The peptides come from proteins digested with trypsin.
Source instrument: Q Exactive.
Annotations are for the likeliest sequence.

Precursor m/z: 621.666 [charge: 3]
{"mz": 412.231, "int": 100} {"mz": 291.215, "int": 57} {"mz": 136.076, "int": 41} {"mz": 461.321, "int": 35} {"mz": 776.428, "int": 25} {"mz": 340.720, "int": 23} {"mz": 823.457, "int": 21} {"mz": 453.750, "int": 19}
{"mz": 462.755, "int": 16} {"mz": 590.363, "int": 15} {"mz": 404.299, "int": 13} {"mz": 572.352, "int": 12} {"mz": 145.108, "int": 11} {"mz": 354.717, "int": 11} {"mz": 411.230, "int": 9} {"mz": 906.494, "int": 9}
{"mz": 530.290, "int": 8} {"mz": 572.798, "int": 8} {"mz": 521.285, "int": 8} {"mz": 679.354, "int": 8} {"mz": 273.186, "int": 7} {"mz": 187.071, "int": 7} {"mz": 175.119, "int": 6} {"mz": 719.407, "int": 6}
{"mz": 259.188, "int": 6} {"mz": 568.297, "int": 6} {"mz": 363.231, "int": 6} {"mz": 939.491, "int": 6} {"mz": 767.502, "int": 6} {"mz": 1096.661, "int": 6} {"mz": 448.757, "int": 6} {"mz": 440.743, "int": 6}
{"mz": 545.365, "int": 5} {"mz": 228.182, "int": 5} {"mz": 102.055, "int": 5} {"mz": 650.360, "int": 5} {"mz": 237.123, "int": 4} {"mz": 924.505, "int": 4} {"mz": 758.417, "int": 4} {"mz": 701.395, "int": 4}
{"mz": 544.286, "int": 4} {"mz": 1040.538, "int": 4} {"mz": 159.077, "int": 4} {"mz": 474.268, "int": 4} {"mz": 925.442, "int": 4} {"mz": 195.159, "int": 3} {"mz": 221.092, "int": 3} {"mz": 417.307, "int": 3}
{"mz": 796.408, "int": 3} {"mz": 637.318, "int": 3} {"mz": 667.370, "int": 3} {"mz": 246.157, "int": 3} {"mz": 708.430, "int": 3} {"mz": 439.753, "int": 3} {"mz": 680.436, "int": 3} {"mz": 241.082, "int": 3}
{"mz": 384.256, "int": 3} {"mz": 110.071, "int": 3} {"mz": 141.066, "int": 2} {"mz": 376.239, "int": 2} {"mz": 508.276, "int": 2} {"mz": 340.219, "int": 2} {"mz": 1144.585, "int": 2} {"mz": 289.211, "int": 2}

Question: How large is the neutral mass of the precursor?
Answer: 1861.976 Da; that is (m/z − 1.00728) times 3.

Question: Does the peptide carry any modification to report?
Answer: Yes. Mods: an iTRAQ 4-plex tag on the N-terminus, an iTRAQ 4-plex tag on K1 and an iTRAQ 4-plex tag on K12.

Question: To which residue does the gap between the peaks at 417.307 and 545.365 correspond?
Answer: A difference of 128.058 is observed; it matches glutamine (Q), residue mass 128.059.

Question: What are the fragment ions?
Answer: 291.215 -> y1; 404.299 -> y2; 461.321 -> y3; 590.363 -> y4; 719.407 -> y5; 776.428 -> y6; 939.491 -> y7; 1040.538 -> y8; 417.307 -> b1; 545.365 -> b2; 273.186 -> b2^2+; 708.430 -> b3; 354.717 -> b3^2+; 823.457 -> b4; 412.231 -> b4^2+; 924.505 -> b5; 462.755 -> b5^2+; 544.286 -> b6^2+; 1144.585 -> b7; 572.798 -> b7^2+; 637.318 -> b8^2+; 572.352 -> y4-H2O; 701.395 -> y5-H2O; 758.417 -> y6-H2O; 906.494 -> b5-H2O; 453.750 -> b5-H2O^2+; 680.436 -> a3; 159.077 -> internal GE-CO; 187.071 -> internal GE; 221.092 -> internal YG; 102.055 -> imm(E); 136.076 -> imm(Y); 145.108 -> tag ion

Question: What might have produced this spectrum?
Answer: [iTRAQ4plex]-K[iTRAQ4plex]QYDTYGEEGLK[iTRAQ4plex] (prob. 0.99)